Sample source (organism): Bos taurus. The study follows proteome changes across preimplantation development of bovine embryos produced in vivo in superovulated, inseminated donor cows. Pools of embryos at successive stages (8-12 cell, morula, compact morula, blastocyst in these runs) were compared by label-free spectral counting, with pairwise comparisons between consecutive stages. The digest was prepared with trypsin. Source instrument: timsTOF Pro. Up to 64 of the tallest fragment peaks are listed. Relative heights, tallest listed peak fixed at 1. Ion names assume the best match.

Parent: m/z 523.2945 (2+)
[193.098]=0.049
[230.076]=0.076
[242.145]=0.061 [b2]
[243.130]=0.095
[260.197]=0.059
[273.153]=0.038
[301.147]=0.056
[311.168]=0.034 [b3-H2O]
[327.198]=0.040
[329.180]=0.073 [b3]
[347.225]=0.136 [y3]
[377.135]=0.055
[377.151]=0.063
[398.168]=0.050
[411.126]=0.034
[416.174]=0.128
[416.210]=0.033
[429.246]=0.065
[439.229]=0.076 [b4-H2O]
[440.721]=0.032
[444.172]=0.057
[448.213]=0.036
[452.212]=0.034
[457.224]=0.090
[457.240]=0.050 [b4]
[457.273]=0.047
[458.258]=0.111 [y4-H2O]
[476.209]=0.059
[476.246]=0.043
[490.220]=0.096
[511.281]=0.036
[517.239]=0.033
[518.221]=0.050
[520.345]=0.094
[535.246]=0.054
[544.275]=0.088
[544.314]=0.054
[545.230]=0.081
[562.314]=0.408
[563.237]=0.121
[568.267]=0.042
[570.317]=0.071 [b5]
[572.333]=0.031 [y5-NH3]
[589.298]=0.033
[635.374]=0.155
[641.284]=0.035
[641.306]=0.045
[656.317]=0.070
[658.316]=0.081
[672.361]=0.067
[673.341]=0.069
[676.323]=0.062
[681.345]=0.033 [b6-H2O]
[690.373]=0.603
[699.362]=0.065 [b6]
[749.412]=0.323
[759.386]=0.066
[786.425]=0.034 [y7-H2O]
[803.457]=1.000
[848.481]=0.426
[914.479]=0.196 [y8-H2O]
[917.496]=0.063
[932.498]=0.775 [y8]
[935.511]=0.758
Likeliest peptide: LQSQIETVK (0.95)
Modifications: none
Formula: C45H80N12O16
Calculated monoisotopic mass: 1044.5815 Da
Precursor mass error: -6.8 ppm
Intensity explained: 22%
Source protein: Keratin, type II cytoskeletal 78 (KRT78, A6QNX5)
Measured neutral mass: 1044.574 Da
Residues whose order the peaks leave open: T7-K9